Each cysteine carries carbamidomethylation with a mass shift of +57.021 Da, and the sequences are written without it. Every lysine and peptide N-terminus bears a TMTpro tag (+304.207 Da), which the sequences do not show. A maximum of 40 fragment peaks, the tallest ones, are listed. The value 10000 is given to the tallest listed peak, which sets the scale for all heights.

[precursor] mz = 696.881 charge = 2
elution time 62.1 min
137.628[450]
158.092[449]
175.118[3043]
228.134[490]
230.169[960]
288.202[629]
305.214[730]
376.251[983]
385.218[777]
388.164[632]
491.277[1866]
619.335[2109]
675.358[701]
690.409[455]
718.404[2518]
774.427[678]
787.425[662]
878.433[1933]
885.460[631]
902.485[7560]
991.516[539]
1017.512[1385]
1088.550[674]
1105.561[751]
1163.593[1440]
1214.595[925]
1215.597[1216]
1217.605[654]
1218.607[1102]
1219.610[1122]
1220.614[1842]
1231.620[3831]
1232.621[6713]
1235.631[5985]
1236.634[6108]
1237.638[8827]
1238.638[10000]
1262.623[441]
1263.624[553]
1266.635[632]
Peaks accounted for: 175.118 -> y1 +R, 288.202 -> y2 +L, 675.358 -> y5 +CIN, 774.427 -> y6 +V, 902.485 -> y7 +Q, 1017.512 -> y8 +D, 376.251 -> b1 +A, 491.277 -> b2 +D, 619.335 -> b3 +Q, 718.404 -> b4 +V, 878.433 -> b5 +C, 991.516 -> b6 +I, 1105.561 -> b7 +N, 158.092 -> y1-NH3, 385.218 -> y3-NH3, 885.460 -> y7-NH3, 690.409 -> a4, 388.164 -> internal QVC, 305.214 -> cleaved tag
Sequences that fit:
* ADQVCINLR | 0.99
Molecular formula: C52[13C]7H102N16[15N]2O18S; Calculated mass: 1391.7516 Da; Matched intensity: 34%; Protein: EGF-containing fibulin-like extracellular matrix protein 1 (EFEMP1, Q12805); Location: 186-194; Species: Homo sapiens; Neutral mass: 1391.747 Da; Residues the ladder does not order: none

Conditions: organism=Homo sapiens. Protease: trypsin. Instrument used: Orbitrap Exploris 480. Fragmentation used: HCD.